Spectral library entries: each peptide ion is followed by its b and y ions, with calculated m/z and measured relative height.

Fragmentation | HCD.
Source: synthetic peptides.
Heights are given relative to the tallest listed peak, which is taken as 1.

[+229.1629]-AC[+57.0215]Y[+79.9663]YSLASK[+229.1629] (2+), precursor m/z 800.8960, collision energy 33
301.207 = 0.83 [b1]
376.276 = 1.00 [y1]
461.238 = 0.33 [b2]
463.308 = 0.86 [y2]
534.345 = 0.86 [y3]
647.429 = 0.23 [y4]
704.268 = 0.34 [b3]
734.461 = 0.49 [y5]
867.331 = 0.21 [b4]
897.524 = 0.33 [y6]
954.363 = 0.22 [b5]
1067.447 = 0.22 [b6]
1138.484 = 0.45 [b7]
1300.585 = 0.35 [y8]

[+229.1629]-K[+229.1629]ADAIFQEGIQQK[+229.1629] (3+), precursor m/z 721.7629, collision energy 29
316.700 = 0.08 [y3^2]
373.242 = 0.02 [y4^2]
376.276 = 0.30 [y1]
387.250 = 0.54 [b3^2]
401.753 = 0.01 [y5^2]
422.768 = 0.17 [b4^2]
466.274 = 0.01 [y6^2]
479.310 = 0.46 [b5^2]
504.334 = 0.40 [y2]
530.303 = 0.05 [y7^2]
552.845 = 0.42 [b6^2]
603.838 = 0.06 [y8^2]
616.874 = 0.65 [b7^2]
632.393 = 0.60 [y3]
681.395 = 1.00 [b8^2]
709.906 = 0.93 [b9^2]
745.477 = 0.12 [y4]
766.448 = 0.75 [b10^2]
773.492 = 0.06 [b3]
802.498 = 0.49 [y5]
830.477 = 0.41 [b11^2]
844.529 = 0.06 [b4]
894.506 = 0.17 [b12^2]
931.541 = 0.29 [y6]
957.613 = 0.16 [b5]
1059.600 = 0.16 [y7]
1104.682 = 0.11 [b6]
1206.668 = 0.13 [y8]
1232.740 = 0.05 [b7]
1361.783 = 0.05 [b8]
1390.789 = 0.11 [y10]
1418.804 = 0.04 [b9]
1531.888 = 0.06 [b10]

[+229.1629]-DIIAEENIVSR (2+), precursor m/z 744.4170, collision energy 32
175.119 = 0.32 [y1]
262.151 = 0.09 [y2]
345.197 = 0.85 [b1]
361.219 = 0.10 [y3]
458.281 = 0.56 [b2]
474.303 = 0.05 [y4]
571.365 = 0.60 [b3]
588.346 = 0.34 [y5]
642.402 = 0.41 [b4]
717.389 = 0.36 [y6]
771.445 = 0.55 [b5]
846.432 = 0.26 [y7]
900.488 = 0.56 [b6]
917.469 = 0.78 [y8]
1014.531 = 1.00 [b7]
1030.553 = 0.89 [y9]
1127.615 = 0.48 [b8]
1143.637 = 0.94 [y10]
1226.683 = 0.21 [b9]
1313.715 = 0.20 [b10]

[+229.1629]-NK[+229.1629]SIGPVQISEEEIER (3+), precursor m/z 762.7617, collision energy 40
175.119 = 0.81 [y1]
304.162 = 0.12 [y2]
344.213 = 0.14 [b1]
351.239 = 0.19 [b2^2]
394.755 = 0.69 [b3^2]
417.246 = 0.28 [y3]
451.297 = 0.44 [b4^2]
479.808 = 1.00 [b5^2]
528.334 = 0.23 [b6^2]
546.288 = 0.24 [y4]
577.869 = 0.69 [b7^2]
641.898 = 0.94 [b8^2]
675.331 = 0.28 [y5]
698.440 = 0.33 [b9^2]
701.471 = 0.10 [b2]
741.956 = 0.12 [b10^2]
788.503 = 0.25 [b3]
804.373 = 0.12 [y6]
806.477 = 0.11 [b11^2]
870.998 = 0.12 [b12^2]
891.405 = 0.80 [y7]
901.587 = 0.17 [b4]
935.520 = 0.06 [b13^2]
958.609 = 0.24 [b5]
972.036 = 0.05 [y15^2]
1004.490 = 0.48 [y8]
1132.548 = 0.38 [y9]
1154.730 = 0.13 [b7]
1231.616 = 0.19 [y10]
1282.788 = 0.07 [b8]
1328.669 = 0.23 [y11]
1385.691 = 0.43 [y12]
1498.775 = 0.06 [y13]
1585.807 = 0.10 [y14]

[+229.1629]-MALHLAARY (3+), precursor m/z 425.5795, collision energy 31
338.182 = 0.01 [y2]
341.699 = 0.18 [b4^2]
361.211 = 0.09 [b1]
365.703 = 0.08 [y6^2]
398.241 = 0.02 [b5^2]
409.219 = 0.07 [y3]
432.248 = 0.56 [b2]
433.760 = 0.02 [b6^2]
480.257 = 0.54 [y4]
545.332 = 1.00 [b3]
547.329 = 0.03 [b8^2]
593.341 = 0.60 [y5]
682.391 = 0.07 [b4]
730.399 = 0.07 [y6]

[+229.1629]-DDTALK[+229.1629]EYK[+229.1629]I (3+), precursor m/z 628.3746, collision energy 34
345.197 = 0.44 [b1]
460.224 = 1.00 [b2]
489.360 = 0.19 [y2]
551.829 = 0.34 [b6^2]
561.272 = 0.12 [b3]
569.865 = 0.23 [y5^2]
616.350 = 0.39 [b7^2]
626.407 = 0.14 [y6^2]
632.309 = 0.14 [b4]
652.423 = 0.23 [y3]
661.926 = 0.12 [y7^2]
697.882 = 0.11 [b8^2]
712.450 = 0.54 [y8^2]
745.393 = 0.08 [b5]
769.963 = 0.20 [y9^2]
781.466 = 0.12 [y4]
1138.724 = 0.02 [y5]